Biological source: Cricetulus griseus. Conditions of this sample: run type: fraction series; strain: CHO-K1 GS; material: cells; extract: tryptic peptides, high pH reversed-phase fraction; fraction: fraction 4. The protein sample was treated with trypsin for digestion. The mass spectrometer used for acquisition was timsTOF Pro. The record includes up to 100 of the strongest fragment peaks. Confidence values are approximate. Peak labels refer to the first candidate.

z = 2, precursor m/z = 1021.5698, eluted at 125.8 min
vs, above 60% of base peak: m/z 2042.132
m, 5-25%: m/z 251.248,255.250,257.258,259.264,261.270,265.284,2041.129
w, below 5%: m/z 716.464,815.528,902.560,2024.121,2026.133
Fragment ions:
  2042.132 precursor
  815.528 b5
  716.464 b4
  902.560 b6
Call: [TMTpro]-LQGIVSWGSGCAQK[TMTpro], tentative, 60% or other, tentative, 40%